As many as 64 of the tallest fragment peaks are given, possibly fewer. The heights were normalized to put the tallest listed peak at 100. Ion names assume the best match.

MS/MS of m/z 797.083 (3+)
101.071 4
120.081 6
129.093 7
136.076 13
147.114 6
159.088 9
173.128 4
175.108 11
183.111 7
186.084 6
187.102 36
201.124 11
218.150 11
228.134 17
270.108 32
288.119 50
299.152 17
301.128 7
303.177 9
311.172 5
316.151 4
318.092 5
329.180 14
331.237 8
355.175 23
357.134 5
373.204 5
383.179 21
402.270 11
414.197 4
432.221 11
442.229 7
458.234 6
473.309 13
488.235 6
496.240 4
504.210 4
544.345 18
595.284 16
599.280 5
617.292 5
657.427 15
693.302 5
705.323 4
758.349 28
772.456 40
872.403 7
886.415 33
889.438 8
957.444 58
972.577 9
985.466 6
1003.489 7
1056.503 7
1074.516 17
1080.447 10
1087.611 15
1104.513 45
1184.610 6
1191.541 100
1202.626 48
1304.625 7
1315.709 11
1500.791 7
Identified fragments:
101.071,a2
120.081,Imm-F
147.114,y1
201.124,y2-NH3
218.150,y2
228.134,b3
311.172,b4-H2O
316.151,internal DSL
318.092,internal DDS
329.180,b4
331.237,y3
402.270,y4
414.197,internal NDAI
458.234,b5-H2O
473.309,y5
544.345,y6
657.427,y7
705.323,b7
758.349,b8-H2O
772.456,y8
872.403,b9-NH3
889.438,b9
972.577,y10
985.466,b10-H2O
1003.489,b10
1056.503,b11-H2O
1074.516,b11
1087.611,y11
1184.610,y12-H2O
1202.626,y12
1315.709,y13
1500.791,y15
Peptide: GAVTFNDAINAIDDSLDLAAALAK
Estimated confidence: confident, 99%
PTMs: none
Chemical formula: C104H169N27O37
Theoretical neutral mass: 2388.2173 Da
Bonds covered: 17 of 23
Precursor neutral mass: 2388.227 Da
Residues whose order the peaks leave open: G1-V3, F5-D7, A8-I9, S15-L16
Further peaks fit a co-eluting peptide: GETISFAQYYEQR/2 at m/z 796.37, with b3 288.119, y2 303.177, y3 432.221, b5 488.235, y4 595.284, y7 957.444, y8 1104.513, y9 1191.541, y10 1304.625

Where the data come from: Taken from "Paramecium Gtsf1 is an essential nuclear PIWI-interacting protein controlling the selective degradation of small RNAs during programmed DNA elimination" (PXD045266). Sample from Paramecium triaurelia. Sample details: strain: 51; material: whole cells; time: about 1.5 h before onset of autogamy; extract: anti-FLAG immunoprecipitation. The enzyme used for digestion was trypsin. Instrument used: LTQ Orbitrap Elite.